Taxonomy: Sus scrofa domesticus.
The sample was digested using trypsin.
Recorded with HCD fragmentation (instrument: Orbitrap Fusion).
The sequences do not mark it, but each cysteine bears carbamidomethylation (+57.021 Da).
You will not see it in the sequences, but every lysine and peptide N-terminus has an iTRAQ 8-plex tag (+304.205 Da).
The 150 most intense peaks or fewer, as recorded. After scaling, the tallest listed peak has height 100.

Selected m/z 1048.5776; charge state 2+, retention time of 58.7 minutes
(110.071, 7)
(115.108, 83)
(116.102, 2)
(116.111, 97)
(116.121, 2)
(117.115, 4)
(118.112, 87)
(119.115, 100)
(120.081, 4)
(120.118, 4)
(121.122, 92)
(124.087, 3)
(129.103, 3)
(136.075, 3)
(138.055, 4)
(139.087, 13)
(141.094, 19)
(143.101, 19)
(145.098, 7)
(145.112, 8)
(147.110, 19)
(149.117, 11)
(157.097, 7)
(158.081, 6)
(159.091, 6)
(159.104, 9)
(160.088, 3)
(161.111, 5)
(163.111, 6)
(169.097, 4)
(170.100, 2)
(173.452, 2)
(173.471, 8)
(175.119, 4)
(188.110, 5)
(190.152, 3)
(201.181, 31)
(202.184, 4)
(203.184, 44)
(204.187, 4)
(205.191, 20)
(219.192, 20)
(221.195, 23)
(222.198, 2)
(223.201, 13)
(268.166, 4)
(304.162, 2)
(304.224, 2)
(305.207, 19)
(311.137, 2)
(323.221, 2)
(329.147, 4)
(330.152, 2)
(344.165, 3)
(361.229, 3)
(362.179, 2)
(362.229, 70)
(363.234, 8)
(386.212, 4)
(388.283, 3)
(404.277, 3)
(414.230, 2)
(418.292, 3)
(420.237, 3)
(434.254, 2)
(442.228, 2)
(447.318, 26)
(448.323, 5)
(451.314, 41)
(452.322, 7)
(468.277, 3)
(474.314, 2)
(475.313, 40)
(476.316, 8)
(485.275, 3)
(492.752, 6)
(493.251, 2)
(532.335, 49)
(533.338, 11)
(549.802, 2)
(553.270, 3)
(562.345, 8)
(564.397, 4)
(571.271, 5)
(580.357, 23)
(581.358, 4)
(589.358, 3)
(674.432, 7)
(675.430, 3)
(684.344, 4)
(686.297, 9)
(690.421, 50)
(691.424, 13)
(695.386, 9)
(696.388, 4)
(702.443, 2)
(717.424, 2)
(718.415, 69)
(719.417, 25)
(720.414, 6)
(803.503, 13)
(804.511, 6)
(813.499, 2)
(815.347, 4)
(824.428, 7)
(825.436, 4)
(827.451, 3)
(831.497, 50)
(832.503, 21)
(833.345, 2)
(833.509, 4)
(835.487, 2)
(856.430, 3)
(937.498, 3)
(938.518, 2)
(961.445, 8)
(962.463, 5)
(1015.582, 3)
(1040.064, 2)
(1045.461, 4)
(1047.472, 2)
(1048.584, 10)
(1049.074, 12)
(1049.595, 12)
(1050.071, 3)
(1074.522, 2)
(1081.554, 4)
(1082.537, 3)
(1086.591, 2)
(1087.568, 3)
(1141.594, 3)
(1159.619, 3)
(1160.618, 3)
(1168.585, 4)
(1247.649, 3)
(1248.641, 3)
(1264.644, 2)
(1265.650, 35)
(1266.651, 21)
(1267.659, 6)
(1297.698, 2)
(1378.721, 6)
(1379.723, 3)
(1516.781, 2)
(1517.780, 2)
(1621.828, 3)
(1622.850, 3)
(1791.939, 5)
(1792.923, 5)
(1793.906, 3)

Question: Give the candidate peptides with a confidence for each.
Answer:
  GIGWLPSGSLEDEK, 99%

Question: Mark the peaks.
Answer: 115.108: reporter; 116.102: reporter; 116.111: reporter; 116.121: reporter; 117.115: reporter; 118.112: reporter; 119.115: reporter; 120.118: reporter; 121.122: reporter; 159.091: imm. W; 305.207: tag ion; 362.229: b(1); 363.234: b(1) iso1; 442.228: internal PSGSL; 447.318: a(2); 448.323: a(2) iso1; 451.314: y(1); 452.322: y(1) iso1; 475.313: b(2); 476.316: b(2) iso1; 532.335: b(3); 533.338: b(3) iso1; 562.345: y(2)-H2O; 571.271: internal PSGSLE; 580.357: y(2); 581.358: y(2) iso1; 690.421: a(4); 691.424: a(4) iso1; 695.386: y(3); 696.388: y(3) iso1; 718.415: b(4); 719.417: b(4) iso1; 720.414: b(4) iso2; 803.503: a(5); 804.511: a(5) iso1; 813.499: b(5)-H2O; 824.428: y(4); 825.436: y(4) iso1; 831.497: b(5); 832.503: b(5) iso1; 833.509: b(5) iso2; 937.498: y(5); 1015.582: b(7); 1040.064: precursor-NH3++; 1081.554: y(7); 1159.619: b(9); 1160.618: b(9) iso1; 1168.585: y(8); 1247.649: y(9)-H2O; 1265.650: y(9); 1266.651: y(9) iso1; 1267.659: y(9) iso2; 1378.721: y(10); 1379.723: y(10) iso1; 1516.781: b(12); 1517.780: b(12) iso1; 1621.828: y(12)

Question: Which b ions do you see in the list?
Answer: b1, b2, b3, b4, b5, b7, b9 and b12.